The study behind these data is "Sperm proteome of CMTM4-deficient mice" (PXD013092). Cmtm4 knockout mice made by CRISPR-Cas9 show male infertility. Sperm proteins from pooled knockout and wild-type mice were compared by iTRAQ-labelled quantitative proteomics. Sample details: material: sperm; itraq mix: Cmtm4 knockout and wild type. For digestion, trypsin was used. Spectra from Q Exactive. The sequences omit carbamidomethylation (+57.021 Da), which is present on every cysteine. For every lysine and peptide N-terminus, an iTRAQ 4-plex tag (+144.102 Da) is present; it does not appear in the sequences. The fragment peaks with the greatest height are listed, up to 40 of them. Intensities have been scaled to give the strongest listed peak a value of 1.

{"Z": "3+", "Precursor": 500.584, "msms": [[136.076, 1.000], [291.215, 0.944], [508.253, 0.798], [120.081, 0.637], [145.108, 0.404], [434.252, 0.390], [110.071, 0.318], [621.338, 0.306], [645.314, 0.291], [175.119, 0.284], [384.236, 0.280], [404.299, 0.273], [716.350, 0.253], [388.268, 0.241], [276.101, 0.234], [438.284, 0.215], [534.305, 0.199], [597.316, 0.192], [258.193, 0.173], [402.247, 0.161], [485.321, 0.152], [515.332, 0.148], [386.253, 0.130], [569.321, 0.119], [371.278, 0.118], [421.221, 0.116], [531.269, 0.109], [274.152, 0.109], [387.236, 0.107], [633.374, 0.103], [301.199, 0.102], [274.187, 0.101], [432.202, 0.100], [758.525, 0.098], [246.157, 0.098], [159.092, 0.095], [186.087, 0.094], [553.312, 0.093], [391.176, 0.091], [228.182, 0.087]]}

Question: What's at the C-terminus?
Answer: Cysteine (C).

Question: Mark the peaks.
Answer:
276.101 y2 +PC
432.202 y3 +R
531.269 y4 +V
645.314 y5 +N
716.350 y6 +A
246.157 b1 +T
508.253 b3 +FD
621.338 b4 +L
120.081 imm. F
136.076 imm. Y
145.108 cleaved tag

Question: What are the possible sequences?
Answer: TFDLYANVRPC
Match probability: 99%

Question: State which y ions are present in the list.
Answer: y2, y3, y4, y5 and y6.

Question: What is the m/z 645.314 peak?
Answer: Ion: y5. m/z: 645.314. Corresponds to the last 5 residues (NVRPC), charge 1+.

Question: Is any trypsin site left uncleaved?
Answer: No missed cleavages.